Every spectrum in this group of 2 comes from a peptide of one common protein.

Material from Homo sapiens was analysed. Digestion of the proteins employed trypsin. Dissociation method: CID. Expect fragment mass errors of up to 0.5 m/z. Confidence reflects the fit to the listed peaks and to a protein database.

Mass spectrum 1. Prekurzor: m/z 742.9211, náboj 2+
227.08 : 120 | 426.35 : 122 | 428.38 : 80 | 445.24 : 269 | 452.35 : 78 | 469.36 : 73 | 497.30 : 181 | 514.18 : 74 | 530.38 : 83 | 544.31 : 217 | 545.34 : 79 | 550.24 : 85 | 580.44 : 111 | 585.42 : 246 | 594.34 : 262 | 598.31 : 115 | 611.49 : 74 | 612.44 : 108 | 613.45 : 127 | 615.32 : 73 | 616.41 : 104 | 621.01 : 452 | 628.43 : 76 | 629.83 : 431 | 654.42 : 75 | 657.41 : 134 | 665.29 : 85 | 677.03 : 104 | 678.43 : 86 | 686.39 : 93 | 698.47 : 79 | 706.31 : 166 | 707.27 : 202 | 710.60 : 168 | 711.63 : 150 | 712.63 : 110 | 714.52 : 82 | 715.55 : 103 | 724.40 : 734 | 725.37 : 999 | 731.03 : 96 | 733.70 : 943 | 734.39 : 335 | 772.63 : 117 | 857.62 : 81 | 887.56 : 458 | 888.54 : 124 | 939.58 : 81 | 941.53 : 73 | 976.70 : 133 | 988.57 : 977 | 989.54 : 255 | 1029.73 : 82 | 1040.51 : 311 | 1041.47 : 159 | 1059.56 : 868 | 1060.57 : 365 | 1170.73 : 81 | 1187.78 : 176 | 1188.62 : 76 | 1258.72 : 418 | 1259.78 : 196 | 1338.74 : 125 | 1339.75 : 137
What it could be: {"ILAQATS[Formyl]DLVNAIK": 0.90}
What each peak is: {"227.08": "b2", "426.35": "b4", "445.24": "y4", "469.36": "a5", "497.30": "b5", "530.38": "y10^2", "544.31": "y5", "545.34": "y5 isotope", "580.44": "b6-H2O", "585.42": "y11-H2O^2", "594.34": "y11^2", "598.31": "b6", "621.01": "y12-H2O^2", "629.83": "y12^2", "657.41": "y6", "686.39": "y13^2", "733.70": "p-H2O^2", "887.56": "y8", "888.54": "y8 isotope", "941.53": "b9", "988.57": "y9", "989.54": "y9 isotope", "1040.51": "b10", "1041.47": "b10 isotope", "1059.56": "y10", "1060.57": "y10 isotope", "1258.72": "y12", "1259.78": "y12 isotope", "1338.74": "b13"}

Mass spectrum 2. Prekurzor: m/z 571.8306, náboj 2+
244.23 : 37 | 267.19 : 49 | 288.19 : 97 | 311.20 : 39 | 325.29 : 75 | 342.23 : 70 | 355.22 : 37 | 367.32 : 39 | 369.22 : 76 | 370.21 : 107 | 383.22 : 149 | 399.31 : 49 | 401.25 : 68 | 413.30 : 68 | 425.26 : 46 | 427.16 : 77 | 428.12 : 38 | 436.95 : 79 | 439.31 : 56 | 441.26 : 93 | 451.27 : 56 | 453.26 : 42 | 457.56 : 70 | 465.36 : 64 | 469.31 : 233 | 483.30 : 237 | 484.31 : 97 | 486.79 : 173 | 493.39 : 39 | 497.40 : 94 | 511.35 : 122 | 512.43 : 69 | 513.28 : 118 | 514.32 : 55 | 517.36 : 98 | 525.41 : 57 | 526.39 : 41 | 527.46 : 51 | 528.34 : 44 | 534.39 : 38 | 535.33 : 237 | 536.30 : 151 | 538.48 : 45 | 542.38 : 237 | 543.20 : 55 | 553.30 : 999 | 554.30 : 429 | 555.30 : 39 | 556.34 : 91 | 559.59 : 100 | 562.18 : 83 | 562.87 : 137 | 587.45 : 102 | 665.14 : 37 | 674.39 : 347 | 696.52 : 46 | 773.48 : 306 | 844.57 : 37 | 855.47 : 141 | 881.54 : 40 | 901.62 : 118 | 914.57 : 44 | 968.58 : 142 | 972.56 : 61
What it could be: {"GLAGAVSE[Carbamidomethyl]LLR": 0.90}
What each peak is: {"288.19": "y2", "342.23": "a5", "370.21": "b5", "383.22": "y3-H2O", "401.25": "y3", "441.26": "a6", "469.31": "b6", "486.79": "y9^2", "556.34": "b7", "562.87": "p-H2O^2", "587.45": "y4", "674.39": "y5", "773.48": "y6", "844.57": "y7", "855.47": "b9", "901.62": "y8", "968.58": "b10", "972.56": "y9"}

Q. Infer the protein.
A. Talin-1 (TLN1, Q9Y490).